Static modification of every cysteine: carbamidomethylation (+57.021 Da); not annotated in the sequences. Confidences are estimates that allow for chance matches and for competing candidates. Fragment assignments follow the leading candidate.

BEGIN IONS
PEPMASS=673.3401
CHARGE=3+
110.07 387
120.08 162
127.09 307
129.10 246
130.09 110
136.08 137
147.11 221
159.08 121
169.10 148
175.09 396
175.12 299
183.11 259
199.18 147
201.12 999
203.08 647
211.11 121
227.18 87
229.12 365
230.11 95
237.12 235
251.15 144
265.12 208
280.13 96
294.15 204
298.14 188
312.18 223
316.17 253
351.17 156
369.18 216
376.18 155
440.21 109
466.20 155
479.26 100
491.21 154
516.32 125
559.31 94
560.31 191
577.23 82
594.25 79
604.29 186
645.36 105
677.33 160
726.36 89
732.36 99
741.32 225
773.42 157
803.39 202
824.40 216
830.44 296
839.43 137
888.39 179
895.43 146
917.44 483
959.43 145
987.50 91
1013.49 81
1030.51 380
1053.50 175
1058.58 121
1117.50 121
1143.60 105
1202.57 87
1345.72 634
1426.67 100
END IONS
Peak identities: 201.12: a2, 110.07: immonium H, 229.12: b2, 175.12: y1, 830.44: y8, 773.42: y7, 516.32: y4, 211.11: b2-H2O, 645.36: y5, 479.26: b4, 1426.67: y14, 987.50: b9, 1202.57: y12
Interpretation: DLLHLSHGNNSGGAEVLER
Match confidence: 0.99
Mods: none
Chemical formula: C84H136N28O30
Calculated monoisotopic mass: 2016.9977 Da
Matched intensity: 25%
Bonds covered: 10 of 18
Precursor neutral mass: 2016.998 Da
Order taken from the database: D1-L2, L3-H4, S6-H7, G8-N9, N10-S11, G13-A14, V16-E18

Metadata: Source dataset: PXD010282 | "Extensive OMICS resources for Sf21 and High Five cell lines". The study's record names Spodoptera frugiperda and Trichoplusia ni. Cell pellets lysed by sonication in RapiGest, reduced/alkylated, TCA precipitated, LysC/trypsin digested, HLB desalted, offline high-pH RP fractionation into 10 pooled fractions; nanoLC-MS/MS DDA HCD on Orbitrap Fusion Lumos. Conditions of this sample: strain: Sf21; material: cells; extract: tryptic peptides, high pH reversed-phase prefractionated; method: MaxQuant Andromeda peak list, HCD FTMS. The digesting enzyme was trypsin. These are deconvoluted peaks, so an ion of higher charge, the precursor included, can appear at its 1+ m/z.